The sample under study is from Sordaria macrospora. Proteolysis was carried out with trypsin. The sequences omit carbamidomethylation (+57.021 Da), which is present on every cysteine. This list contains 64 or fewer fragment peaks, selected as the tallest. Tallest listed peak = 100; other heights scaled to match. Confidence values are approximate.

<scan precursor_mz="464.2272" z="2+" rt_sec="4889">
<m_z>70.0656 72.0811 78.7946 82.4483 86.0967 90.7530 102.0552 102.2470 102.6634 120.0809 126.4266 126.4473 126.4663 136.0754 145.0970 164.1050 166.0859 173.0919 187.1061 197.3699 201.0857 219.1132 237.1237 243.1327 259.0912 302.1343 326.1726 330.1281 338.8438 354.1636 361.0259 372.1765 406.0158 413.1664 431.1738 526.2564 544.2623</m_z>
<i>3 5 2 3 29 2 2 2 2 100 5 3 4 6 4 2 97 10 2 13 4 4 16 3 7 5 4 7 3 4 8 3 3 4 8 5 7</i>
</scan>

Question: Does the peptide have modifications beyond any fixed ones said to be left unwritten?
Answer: None to report.

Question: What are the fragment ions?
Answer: 166.0859 is y1 +F, 237.1237 is y2 +A, 173.0919 is b2 +TA, 302.1343 is b3 +E, 431.1738 is b4 +E, 544.2623 is b5 +L, 219.1132 is y2-H2O, 413.1664 is b4-H2O, 526.2564 is b5-H2O, 145.0970 is a2, 201.0857 is int. AE, 243.1327 is int. EL, 259.0912 is int. EE, 330.1281 is int. AEE, 354.1636 is int. EEL-H2O, 372.1765 is int. EEL, 86.0967 is immonium L/I, 102.0552 is immonium E, 120.0809 is immonium F

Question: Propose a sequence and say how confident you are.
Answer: TAEELFAF
Posterior probability: 0.99

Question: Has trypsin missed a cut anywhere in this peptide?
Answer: No missed cleavages.

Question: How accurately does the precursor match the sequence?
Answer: The deviation from the calculated m/z of 464.2266 is +1.4 ppm.